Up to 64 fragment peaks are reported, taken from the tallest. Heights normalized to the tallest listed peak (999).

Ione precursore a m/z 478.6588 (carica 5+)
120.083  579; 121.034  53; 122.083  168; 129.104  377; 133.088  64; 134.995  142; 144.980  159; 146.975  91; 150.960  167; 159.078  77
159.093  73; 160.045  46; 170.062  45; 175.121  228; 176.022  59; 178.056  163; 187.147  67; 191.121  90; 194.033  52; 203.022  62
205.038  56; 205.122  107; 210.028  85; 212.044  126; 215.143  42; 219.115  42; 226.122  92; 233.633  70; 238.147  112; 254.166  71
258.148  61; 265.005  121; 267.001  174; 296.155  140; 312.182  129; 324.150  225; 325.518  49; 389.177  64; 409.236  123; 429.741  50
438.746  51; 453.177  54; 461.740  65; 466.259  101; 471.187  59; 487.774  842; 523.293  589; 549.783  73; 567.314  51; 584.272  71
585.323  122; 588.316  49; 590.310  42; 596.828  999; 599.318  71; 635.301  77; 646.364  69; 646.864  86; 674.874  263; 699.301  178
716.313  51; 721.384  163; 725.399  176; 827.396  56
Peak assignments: F immonium at 120.083, TG internal at 159.078, W immonium at 159.093, y1 at 175.121, LT-CO internal at 187.147, FA-CO internal at 191.121, y3++ at 205.122, LT internal at 215.143, FA internal at 219.115, AGP internal at 226.122, y4++ at 233.633, PR internal at 254.166, TGV internal at 258.148, a2 at 296.155, y2 at 312.182, b2 at 324.150, y9+++ at 325.518, y3 at 409.236, b3-H2O at 453.177, b7-H2O++ at 461.740, y4 at 466.259, b3 at 471.187, y9++ at 487.774, y10++ at 523.293, b9++ at 549.783, b4 at 584.272, y11-NH3++ at 588.316, b10-H2O++ at 590.310, y11++ at 596.828, b10++ at 599.318, b5-CH4SO at 635.301, y12++ at 646.364, y12++ isotope at 646.864, y13++ at 674.874, b5 at 699.301, y7 at 721.384, y14++ at 725.399, b6 at 827.396
Peptide: HWM(+15.99)LDKLTGVFAPRPSAGPHR
Reliability: 90%
Elemental formula: C108H165N33O27S
Monoisotopic mass: 2388.2273 Da
Error: +12.7 ppm
Intensity explained: 70%
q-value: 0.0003
Protein match: 40S ribosomal protein S4 (Rps4l, Q3V1Z5)
Measured neutral mass: 2388.258 Da

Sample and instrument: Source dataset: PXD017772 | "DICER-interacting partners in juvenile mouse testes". Taxon: Mus musculus. Conditions of this sample: material: testis lysate; time: 17-18 days postpartum; treatment: anti-DICER immunoprecipitation; extract: immunoprecipitate, on-bead trypsin digest. The proteins were cleaved with trypsin. Precursors were fragmented using HCD; instrument: Q Exactive HF-X.